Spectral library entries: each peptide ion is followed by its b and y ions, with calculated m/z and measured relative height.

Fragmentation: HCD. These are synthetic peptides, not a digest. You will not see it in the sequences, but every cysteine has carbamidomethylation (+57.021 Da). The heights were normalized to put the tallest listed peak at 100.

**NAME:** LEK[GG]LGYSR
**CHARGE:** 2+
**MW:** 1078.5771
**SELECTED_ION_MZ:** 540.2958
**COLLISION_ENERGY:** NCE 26
175.119 [11] = y1
243.134 [29] = b2
262.151 [14] = y2
419.233 [79] = y6 2+
425.214 [16] = y3
482.236 [99] = y4
483.754 [29] = y7 2+
485.272 [51] = b3
595.320 [100] = y5
598.356 [23] = b4
655.377 [3] = b5
818.441 [5] = b6
837.458 [98] = y6
966.500 [22] = y7
$$$$

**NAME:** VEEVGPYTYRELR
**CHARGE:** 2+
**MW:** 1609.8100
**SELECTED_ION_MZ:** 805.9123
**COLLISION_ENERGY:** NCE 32
175.119 [47] = y1
229.118 [53] = b2
288.203 [100] = y2
358.161 [62] = b3
417.246 [7] = y3
457.229 [5] = b4
514.251 [3] = b5
549.291 [15] = y8 2+
577.801 [24] = y9 2+
627.336 [66] = y10 2+
691.857 [83] = y11 2+
736.410 [2] = y5
756.378 [17] = y12 2+
837.458 [2] = y6
1097.574 [8] = y8
1154.595 [13] = y9
1194.579 [8] = b10
1323.622 [41] = b11
1382.706 [2] = y11
1436.706 [14] = b12
$$$$

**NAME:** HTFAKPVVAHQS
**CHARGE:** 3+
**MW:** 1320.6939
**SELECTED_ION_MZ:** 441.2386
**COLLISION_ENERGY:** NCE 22
106.050 [2] = y1
234.108 [19] = y2
239.114 [22] = b2
293.161 [6] = b5 2+
341.687 [12] = b6 2+
369.201 [100] = y7 2+
371.167 [4] = y3
386.182 [7] = b3
391.221 [18] = b7 2+
433.248 [3] = y8 2+
440.756 [8] = b8 2+
442.204 [11] = y4
457.219 [34] = b4
476.274 [4] = b9 2+
541.273 [32] = y5
542.301 [20] = y10 2+
544.804 [54] = b10 2+
585.314 [34] = b5
592.825 [31] = y11 2+
608.833 [4] = b11 2+
640.341 [13] = y6
737.394 [31] = y7
951.541 [3] = b9
$$$$

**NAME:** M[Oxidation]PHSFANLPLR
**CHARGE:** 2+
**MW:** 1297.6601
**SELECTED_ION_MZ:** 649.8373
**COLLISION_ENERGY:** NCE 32
175.119 [12] = y1
245.095 [6] = b2
382.154 [6] = b3
385.256 [13] = y3
469.186 [2] = b4
498.340 [5] = y4
527.793 [100] = y9 2+
576.320 [8] = y10 2+
612.383 [9] = y5
683.420 [18] = y6
830.488 [38] = y7
914.419 [1] = b8
917.520 [78] = y8
1054.579 [26] = y9
1151.632 [4] = y10
$$$$

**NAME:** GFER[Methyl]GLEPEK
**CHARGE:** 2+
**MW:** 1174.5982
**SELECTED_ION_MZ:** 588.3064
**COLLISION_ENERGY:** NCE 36
147.113 [27] = y1
205.097 [4] = b2
276.155 [9] = y2
334.140 [2] = b3
373.208 [42] = y3
402.206 [2] = b7 2+
421.740 [2] = y7 2+
450.732 [6] = b8 2+
504.257 [5] = b4
561.278 [3] = b5
672.356 [3] = y6
674.362 [17] = b6
803.405 [100] = b7
900.457 [3] = b8
971.516 [1] = y8
1029.500 [24] = b9
$$$$